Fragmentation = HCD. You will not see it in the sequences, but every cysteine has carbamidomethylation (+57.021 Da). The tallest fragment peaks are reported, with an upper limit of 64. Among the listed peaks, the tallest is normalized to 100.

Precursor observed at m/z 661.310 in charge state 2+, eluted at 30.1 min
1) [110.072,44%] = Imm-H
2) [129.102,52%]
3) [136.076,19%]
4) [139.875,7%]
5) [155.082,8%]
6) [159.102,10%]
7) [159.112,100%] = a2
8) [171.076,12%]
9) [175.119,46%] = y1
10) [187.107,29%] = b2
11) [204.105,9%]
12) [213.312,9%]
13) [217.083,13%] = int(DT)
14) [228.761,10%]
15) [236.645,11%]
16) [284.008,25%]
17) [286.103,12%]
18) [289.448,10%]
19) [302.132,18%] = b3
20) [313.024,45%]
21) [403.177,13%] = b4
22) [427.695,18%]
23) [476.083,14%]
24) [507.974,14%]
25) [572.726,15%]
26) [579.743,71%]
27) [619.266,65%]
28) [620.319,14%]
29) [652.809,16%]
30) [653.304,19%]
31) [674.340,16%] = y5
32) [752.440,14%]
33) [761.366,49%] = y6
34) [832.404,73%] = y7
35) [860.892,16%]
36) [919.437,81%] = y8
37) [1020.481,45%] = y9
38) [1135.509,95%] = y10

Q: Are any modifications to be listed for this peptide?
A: Negative.

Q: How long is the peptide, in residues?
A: Its length is 12 residues.

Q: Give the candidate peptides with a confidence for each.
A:
1. SVDTSASTFNHR (confidence 99%)

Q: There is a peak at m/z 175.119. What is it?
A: The signal at m/z 175.119 corresponds to y1, namely the last residue (R), charge 1+.

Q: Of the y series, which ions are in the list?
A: y1, y5, y6, y7, y8, y9 and y10.

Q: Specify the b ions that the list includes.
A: b2, b3 and b4.